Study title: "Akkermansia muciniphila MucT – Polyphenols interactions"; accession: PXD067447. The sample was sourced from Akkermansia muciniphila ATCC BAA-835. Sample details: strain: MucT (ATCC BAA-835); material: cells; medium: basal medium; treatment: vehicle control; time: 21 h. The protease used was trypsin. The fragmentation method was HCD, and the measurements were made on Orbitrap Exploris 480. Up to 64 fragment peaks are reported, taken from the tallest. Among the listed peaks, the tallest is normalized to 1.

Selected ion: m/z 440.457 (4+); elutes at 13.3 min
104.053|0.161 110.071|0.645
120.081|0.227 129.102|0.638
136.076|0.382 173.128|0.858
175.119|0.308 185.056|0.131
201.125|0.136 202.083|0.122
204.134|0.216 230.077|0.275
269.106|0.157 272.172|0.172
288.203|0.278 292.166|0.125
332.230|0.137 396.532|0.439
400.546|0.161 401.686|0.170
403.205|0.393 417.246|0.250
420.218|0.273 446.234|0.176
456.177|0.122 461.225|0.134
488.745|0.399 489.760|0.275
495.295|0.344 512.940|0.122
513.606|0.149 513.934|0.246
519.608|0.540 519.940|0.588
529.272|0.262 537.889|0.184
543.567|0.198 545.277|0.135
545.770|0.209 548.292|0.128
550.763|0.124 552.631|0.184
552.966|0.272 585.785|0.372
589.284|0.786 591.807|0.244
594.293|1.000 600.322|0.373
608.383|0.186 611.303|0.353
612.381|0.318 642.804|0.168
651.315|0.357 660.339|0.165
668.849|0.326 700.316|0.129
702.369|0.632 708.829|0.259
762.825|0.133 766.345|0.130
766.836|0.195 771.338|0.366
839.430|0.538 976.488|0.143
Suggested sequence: INDDNPNHHLWNNR
Assignment confidence: almost certain, 99%
Chemical formula: C74H107N27O24
Calculated mass: 1757.7982 Da
Share of listed intensity explained: 39%
Cleavages seen: 11 of 13
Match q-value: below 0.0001
Source protein: Uncharacterized protein (Amuc_1188, B2URC8)
Observed mass: 1757.799 Da
Order not shown by the fragments: I1-N2
Ion assignments:
104.053|0.161 [?] 110.071|0.645 [Imm-H]
120.081|0.227 [?] 129.102|0.638 [?]
136.076|0.382 [?] 173.128|0.858 [?]
175.119|0.308 [y1] 185.056|0.131 [?]
201.125|0.136 [?] 202.083|0.122 [?]
204.134|0.216 [?] 230.077|0.275 [?]
269.106|0.157 [?] 272.172|0.172 [?]
288.203|0.278 [?] 292.166|0.125 [?]
332.230|0.137 [?] 396.532|0.439 [y9³⁺]
400.546|0.161 [?] 401.686|0.170 [?]
403.205|0.393 [y3] 417.246|0.250 [?]
420.218|0.273 [y6²⁺] 446.234|0.176 [?]
456.177|0.122 [?] 461.225|0.134 [?]
488.745|0.399 [y7²⁺] 489.760|0.275 [?]
495.295|0.344 [?] 512.940|0.122 [?]
513.606|0.149 [?] 513.934|0.246 [?]
519.608|0.540 [?] 519.940|0.588 [?]
529.272|0.262 [?] 537.889|0.184 [?]
543.567|0.198 [?] 545.277|0.135 [?]
545.770|0.209 [y8²⁺] 548.292|0.128 [?]
550.763|0.124 [?] 552.631|0.184 [?]
552.966|0.272 [?] 585.785|0.372 [y9-NH3²⁺]
589.284|0.786 [y4] 591.807|0.244 [?]
594.293|1.000 [y9²⁺] 600.322|0.373 [?]
608.383|0.186 [?] 611.303|0.353 [?]
612.381|0.318 [?] 642.804|0.168 [y10-NH3²⁺]
651.315|0.357 [y10²⁺] 660.339|0.165 [?]
668.849|0.326 [?] 700.316|0.129 [y11-NH3²⁺]
702.369|0.632 [y5] 708.829|0.259 [y11²⁺]
762.825|0.133 [?] 766.345|0.130 [y12²⁺]
766.836|0.195 [?] 771.338|0.366 [?]
839.430|0.538 [y6] 976.488|0.143 [y7]